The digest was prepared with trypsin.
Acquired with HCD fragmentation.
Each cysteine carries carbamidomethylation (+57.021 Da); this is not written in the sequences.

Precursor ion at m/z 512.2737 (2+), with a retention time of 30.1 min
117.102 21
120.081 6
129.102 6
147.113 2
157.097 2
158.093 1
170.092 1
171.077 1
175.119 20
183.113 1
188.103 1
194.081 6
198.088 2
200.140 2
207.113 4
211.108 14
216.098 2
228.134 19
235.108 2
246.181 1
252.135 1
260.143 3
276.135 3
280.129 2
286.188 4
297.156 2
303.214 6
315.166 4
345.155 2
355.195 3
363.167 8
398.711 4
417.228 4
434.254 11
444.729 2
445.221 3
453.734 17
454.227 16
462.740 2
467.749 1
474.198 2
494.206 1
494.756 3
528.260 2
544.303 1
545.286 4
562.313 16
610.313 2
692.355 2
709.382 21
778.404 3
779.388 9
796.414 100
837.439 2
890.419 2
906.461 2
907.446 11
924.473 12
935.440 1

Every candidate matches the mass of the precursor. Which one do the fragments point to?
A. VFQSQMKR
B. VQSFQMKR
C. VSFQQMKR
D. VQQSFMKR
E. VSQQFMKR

B fits best. b and y ions matched in the spectrum: 6 for A, 12 for B, 7 for C, 8 for D and 9 for E.

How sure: confident, 99%
Fragment assignments:
m/z 120.081: imm(F)
m/z 158.093: y1-NH3
m/z 175.119: y1
m/z 188.103: QS-CO internal
m/z 198.088: QS-H2O internal
m/z 200.140: a2
m/z 207.113: SF-CO internal
m/z 211.108: b2-NH3
m/z 216.098: QS internal
m/z 228.134: b2
m/z 235.108: SF internal
m/z 260.143: MK internal
m/z 276.135: FQ internal
m/z 286.188: y2-NH3
m/z 297.156: b3-H2O
m/z 303.214: y2
m/z 315.166: b3
m/z 345.155: QSF-H2O internal
m/z 355.195: y5 2+
m/z 363.167: QSF internal
m/z 398.711: y6 2+
m/z 417.228: y3-NH3
m/z 434.254: y3
m/z 453.734: y7-H2O 2+
m/z 454.227: y7-NH3 2+
m/z 462.740: y7 2+
m/z 494.206: SFQM internal
m/z 544.303: y4-H2O
m/z 545.286: y4-NH3
m/z 562.313: y4
m/z 692.355: y5-NH3
m/z 709.382: y5
m/z 778.404: y6-H2O
m/z 779.388: y6-NH3
m/z 796.414: y6
m/z 906.461: y7-H2O
m/z 907.446: y7-NH3
m/z 924.473: y7